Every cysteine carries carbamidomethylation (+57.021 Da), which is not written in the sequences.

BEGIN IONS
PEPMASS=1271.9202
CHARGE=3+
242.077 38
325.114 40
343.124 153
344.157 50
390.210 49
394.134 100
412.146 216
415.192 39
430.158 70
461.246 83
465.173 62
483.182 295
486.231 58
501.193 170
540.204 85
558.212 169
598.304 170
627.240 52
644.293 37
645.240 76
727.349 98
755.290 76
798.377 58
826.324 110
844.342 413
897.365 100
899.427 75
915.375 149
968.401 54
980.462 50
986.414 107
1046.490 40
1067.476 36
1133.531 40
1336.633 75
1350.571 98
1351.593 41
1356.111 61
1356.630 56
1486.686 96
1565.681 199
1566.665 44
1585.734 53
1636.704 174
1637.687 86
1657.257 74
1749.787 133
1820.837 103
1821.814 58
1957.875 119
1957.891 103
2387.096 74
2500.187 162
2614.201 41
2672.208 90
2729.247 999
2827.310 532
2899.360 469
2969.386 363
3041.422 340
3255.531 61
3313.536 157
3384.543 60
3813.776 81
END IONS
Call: SN(-17.03)GTSAGSQAAAVGGDLTSQIHALASQGCSFTAEHANTR (70%); else other (30%)
Observed mass: 3812.739 Da
Annotation:
242.077 → b3
325.114 → b4-H2O
343.124 → b4
344.157 → internal AGSQ
390.210 → y3
412.146 → b5-H2O
430.158 → b5
461.246 → y4
483.182 → b6-H2O
501.193 → b6
540.204 → b7-H2O
558.212 → b7
598.304 → y5
627.240 → b8-H2O
645.240 → b8
727.349 → y6
755.290 → b9-H2O
798.377 → y7
826.324 → b10-H2O
844.342 → b10
897.365 → b11-H2O
899.427 → y8
915.375 → b11
968.401 → b12-H2O
986.414 → b12
1046.490 → y9
1067.476 → b13-H2O
1133.531 → y10
1336.633 → y25²⁺
1350.571 → y12
1356.111 → y26-H2O²⁺
1356.630 → y26-NH3²⁺
1565.681 → y14
1636.704 → y15
1657.257 → y33²⁺
1749.787 → y16
1820.837 → y17
1957.891 → y18
2387.096 → y22
2500.187 → y23
2672.208 → y25
2729.247 → y26
2899.360 → y28
3041.422 → y30
3313.536 → y33
3384.543 → y34

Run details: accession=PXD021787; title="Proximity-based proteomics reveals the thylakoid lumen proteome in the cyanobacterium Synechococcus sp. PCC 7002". Species in the dataset: Synechococcus sp. and Picosynechococcus sp. PCC 7002. Recorded for this sample: strain: PCC 7002; material: cells; medium: A+ medium, 37 °C, continuous light; treatment: biotin-phenol 2.5 mM 30 min then H2O2 10 mM 1 min (APEX2 labelling); extract: streptavidin enrichment of biotinylated proteins, on-bead trypsin digest. The proteins had been digested by trypsin. Instrument used: Q Exactive HF-X. Charge deconvolution was applied to those fragments whose charge was readable.